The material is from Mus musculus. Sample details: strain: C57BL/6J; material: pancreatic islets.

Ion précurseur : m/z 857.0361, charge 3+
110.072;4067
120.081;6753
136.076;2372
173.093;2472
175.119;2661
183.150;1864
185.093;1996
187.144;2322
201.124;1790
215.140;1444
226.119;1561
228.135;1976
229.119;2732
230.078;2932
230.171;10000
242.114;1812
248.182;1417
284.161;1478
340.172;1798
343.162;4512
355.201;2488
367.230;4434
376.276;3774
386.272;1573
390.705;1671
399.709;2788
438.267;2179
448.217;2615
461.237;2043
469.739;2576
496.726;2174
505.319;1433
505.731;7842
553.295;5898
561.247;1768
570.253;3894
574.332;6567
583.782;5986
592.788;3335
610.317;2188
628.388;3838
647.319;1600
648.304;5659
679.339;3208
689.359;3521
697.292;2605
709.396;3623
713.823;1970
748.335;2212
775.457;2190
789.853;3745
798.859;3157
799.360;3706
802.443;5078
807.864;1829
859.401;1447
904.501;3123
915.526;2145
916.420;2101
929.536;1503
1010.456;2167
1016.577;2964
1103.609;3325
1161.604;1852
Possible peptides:
1. (tmt)-HADGS(ph)FS(ph)DEMSTILDNLATR (confidence 75%)
2. (tmt)-HADGS(ph)FSDEMS(ph)TILDNLATR (confidence 20%)
Fragment matches under the best match:
* 175.119 = y1
* 574.332 = y5
* 689.359 = y6
* 802.443 = y7
* 915.526 = y8
* 1016.577 = y9
* 1103.609 = y10
* 367.230 = b1
* 438.267 = b2
* 553.295 = b3
* 610.317 = b4
* 679.339 = b5-H3PO4
* 340.172 = b5-H3PO4^2+
* 343.162 = int(LDN)
* 110.072 = H immonium
* 120.081 = F immonium
* 230.171 = whole tag